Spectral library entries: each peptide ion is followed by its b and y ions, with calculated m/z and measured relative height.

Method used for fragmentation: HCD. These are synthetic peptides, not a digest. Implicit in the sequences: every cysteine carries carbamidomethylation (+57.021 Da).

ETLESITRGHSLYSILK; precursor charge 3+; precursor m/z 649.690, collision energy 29
147.113 25 y1
187.144 6 y3++
231.098 17 b2
260.197 18 y2
344.182 4 b3
373.281 3 y3
460.313 6 y4
473.224 3 b4
480.779 3 y8++
494.259 1 b9++
587.341 6 y10++
606.304 7 b11++
623.376 8 y5
637.864 21 y11++
694.406 24 y12++
736.460 4 y6
737.922 100 y13++
744.378 6 b13++
787.894 4 b14++
802.444 90 y14++
823.492 17 y7
844.436 4 b15++
858.986 66 y15++
900.978 4 b16++
909.510 13 y16++
1017.573 1 y9

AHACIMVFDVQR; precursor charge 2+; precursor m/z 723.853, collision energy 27
175.119 4 y1
209.103 76 b2
280.140 31 b3
402.246 17 y3
440.171 16 b4
517.273 3 y4
553.255 14 b5
664.341 22 y5
684.296 8 b6
688.334 33 y11++
763.410 20 y6
783.364 4 b7
894.450 40 y7
1007.534 20 y8
1167.565 43 y9
1238.602 100 y10

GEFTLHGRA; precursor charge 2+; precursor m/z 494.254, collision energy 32
187.071 31 b2
220.622 21 y4++
246.156 3 y2
277.164 19 y5++
303.178 42 y3
327.688 20 y6++
334.140 14 b3
401.222 38 y7++
435.187 12 b4
440.236 100 y4
449.730 4 b8++
465.743 4 y8++
553.320 69 y5
654.368 81 y6
801.437 50 y7

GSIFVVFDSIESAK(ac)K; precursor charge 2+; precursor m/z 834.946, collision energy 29
147.113 9 y1
258.145 37 b3
317.218 23 y2
388.255 11 y3
405.213 35 b4
475.287 32 y4
504.282 29 b5
603.350 6 b6
604.330 26 y5
717.414 9 y6
804.446 28 y7
919.473 45 y8
1066.542 100 y9
1165.610 91 y10
1264.678 33 y11
1411.747 10 y12